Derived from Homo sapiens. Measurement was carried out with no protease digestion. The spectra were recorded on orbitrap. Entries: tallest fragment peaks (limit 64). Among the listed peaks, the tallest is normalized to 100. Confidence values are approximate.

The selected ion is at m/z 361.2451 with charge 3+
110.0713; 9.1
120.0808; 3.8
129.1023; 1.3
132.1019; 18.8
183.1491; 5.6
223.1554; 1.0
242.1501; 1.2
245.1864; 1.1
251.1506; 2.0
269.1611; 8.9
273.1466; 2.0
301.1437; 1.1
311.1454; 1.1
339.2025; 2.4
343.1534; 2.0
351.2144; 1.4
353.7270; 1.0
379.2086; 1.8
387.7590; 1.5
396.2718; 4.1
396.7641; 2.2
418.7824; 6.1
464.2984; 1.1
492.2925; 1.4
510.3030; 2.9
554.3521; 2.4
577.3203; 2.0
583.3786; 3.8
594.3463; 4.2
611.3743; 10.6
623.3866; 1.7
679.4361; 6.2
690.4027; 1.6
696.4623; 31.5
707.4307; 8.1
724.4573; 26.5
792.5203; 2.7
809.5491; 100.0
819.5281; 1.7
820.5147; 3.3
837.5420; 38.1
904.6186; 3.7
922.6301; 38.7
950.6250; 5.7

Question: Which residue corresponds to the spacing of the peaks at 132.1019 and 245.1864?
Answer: A residue mass of 113.0841, that of leucine or isoleucine (L/I), matches the observed gap of 113.0845.

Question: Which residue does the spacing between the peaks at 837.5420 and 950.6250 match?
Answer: Gap of 113.0830 observed, consistent with residue mass 113.0841 for leucine or isoleucine (L/I).

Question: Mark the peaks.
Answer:
y1	132.1019
y2	245.1864
b6-H2O++	353.7270
b4	554.3521
a5	583.3786
b5-NH3	594.3463
b5	611.3743
a6	696.4623
b6-NH3	707.4307
b6	724.4573
a7	809.5491
b7-H2O	819.5281
b7-NH3	820.5147
b7	837.5420
a8	922.6301
b8	950.6250

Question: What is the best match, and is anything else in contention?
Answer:
  QRLRGLLLL - 99%

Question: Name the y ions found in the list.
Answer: y1 and y2.

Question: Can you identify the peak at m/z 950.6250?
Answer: The peak at m/z 950.6250 is b8: the first 8 residues (QRLRGLLL), charge 1+.